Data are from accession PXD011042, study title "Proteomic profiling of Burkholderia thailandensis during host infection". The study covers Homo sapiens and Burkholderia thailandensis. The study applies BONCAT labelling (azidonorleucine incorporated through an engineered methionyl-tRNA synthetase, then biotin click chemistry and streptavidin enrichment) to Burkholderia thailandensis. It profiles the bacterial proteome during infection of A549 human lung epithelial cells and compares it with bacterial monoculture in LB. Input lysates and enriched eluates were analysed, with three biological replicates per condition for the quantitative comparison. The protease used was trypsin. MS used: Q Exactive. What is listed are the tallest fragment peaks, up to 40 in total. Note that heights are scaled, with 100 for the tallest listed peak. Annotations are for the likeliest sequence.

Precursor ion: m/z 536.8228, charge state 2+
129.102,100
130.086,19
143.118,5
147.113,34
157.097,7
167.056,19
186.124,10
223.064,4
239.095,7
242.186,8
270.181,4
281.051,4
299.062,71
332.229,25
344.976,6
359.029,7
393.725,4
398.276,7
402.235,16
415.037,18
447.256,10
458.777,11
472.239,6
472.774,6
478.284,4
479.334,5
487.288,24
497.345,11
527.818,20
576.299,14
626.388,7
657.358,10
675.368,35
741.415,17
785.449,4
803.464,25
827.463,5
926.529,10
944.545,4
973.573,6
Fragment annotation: 147.11 [y1], 332.23 [y3], 447.26 [y4], 576.30 [y5], 675.37 [y6], 803.46 [y7], 402.24 [y7++], 458.78 [y8++], 973.57 [y9], 487.29 [y9++], 157.10 [b2], 270.18 [b3], 398.28 [b4], 497.35 [b5], 626.39 [b6], 741.42 [b7], 926.53 [b9], 130.09 [y1-NH3], 657.36 [y6-H2O], 785.45 [y7-H2O], 393.73 [y7-NH3++], 478.28 [y9-H2O++], 479.33 [b5-H2O], 129.10 [a2], 242.19 [a3], 527.82 [parent-H2O++], 186.12 [internal GK], 472.24 [internal KVED]
Top candidate: VGIKVEDGKK
Conf.: confident
Mods: none
Formula: C47H85N13O15
Precursor mass error: +2.1 ppm
Cleavages seen: 8 of 9
From protein: Large ribosomal subunit protein uL24 (rplX, Q2SU38)
Residues: 80-89
Measured neutral mass: 1071.631 Da